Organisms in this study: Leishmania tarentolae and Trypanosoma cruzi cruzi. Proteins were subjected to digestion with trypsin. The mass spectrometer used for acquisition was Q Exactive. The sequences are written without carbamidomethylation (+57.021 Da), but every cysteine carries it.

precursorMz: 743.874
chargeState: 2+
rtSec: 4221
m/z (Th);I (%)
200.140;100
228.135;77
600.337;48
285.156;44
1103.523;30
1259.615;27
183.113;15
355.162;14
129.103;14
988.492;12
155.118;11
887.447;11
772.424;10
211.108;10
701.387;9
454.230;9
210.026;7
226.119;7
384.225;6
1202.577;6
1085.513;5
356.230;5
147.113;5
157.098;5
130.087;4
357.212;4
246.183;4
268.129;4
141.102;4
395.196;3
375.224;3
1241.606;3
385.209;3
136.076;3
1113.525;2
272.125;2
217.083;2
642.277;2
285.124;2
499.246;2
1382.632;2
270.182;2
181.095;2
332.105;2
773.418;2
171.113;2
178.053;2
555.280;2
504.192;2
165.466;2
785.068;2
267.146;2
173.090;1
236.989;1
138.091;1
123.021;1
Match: NLGVDTDATPQEVK (high, 99%)
Molecular formula: C62H103N17O25; Monoisotopic mass: 1485.7311 Da; Share of listed intensity explained: 86%; Protein's organism: Leishmania tarentolae; Residues whose order the peaks leave open: N1-L2, P10-Q11
Peaks accounted for: y1 147.113, y2 246.183, y3 375.224, y5 600.337, y6 701.387, y7 772.424, y8 887.447, y9 988.492, y10 1103.523, y12 1259.615, b2 228.135, b3 285.156, b4 384.225, b5 499.246, y1-H2O 129.103, y1-NH3 130.087, y3-H2O 357.212, y10-H2O 1085.513, y12-H2O 1241.606, b2-NH3 211.108, b3-H2O 267.146, b3-NH3 268.129, a2 200.140, a4 356.230, int(GV) 157.098, int(LG) 171.113, int(DT) 217.083, int(PQ) 226.119, int(LGV) 270.182, int(GVD) 272.125, int(PQE) 355.162, int(LGVD) 385.209, int(PQEV) 454.230